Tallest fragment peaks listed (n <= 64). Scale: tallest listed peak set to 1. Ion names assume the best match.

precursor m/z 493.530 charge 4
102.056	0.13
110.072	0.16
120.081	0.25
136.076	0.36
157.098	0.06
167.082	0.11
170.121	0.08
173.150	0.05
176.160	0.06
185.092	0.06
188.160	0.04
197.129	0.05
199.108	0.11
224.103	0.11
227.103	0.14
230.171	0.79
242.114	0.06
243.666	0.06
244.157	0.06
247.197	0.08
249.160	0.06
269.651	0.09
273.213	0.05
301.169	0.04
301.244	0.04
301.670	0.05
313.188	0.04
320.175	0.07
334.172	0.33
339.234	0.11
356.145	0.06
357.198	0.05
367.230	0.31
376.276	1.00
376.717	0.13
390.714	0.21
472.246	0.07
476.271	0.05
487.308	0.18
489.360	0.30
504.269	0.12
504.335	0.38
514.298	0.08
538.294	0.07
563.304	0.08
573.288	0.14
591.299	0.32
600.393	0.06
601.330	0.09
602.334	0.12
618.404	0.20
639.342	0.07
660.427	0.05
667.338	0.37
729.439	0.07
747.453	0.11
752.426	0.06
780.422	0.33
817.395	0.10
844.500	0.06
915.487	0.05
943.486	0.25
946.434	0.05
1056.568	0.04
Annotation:
376.276	y1 +K[TMT6plex]
504.335	y2 +Q
660.427	y4 +GV
747.453	y5 +S
367.230	b1 +[TMT6plex]-H
538.294	b3 +GN
269.651	b3 2+
667.338	b4 +E
334.172	b4 2+
780.422	b5 +I
390.714	b5 2+
943.486	b6 +Y
472.246	b6 2+
1056.568	b7 +I
487.308	y2-NH3
244.157	y2-NH3 2+
339.234	a1
639.342	a4
752.426	a5
915.487	a6
157.098	int GV
167.082	int PS-H2O
185.092	int PS
224.103	int PSG-H2O
242.114	int PSG
102.056	imm E
110.072	imm H
136.076	imm Y
230.171	intact tag
Peptide call: [TMT6plex]-HGNEIYIAPSGVQK[TMT6plex] 90%
Monoisotopic mass: 1970.0991 Da
Matched intensity: 64%
Cleavages seen: 10 of 13
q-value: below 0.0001
Protein match: Methylthioribulose-1-phosphate dehydratase (Apip, Q9WVQ5)
Location: 51-64
Species: Mus musculus
Measured neutral mass: 1970.091 Da
Stretches of unproven order: G2-N3, A8-P9, G11-V12

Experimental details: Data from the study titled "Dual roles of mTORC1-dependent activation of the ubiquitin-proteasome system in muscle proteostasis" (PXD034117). The analysed material came from Mus musculus. Sample conditions: material: skeletal muscle. Peptides were produced with trypsin as the protease. Instrument = Q Exactive HF.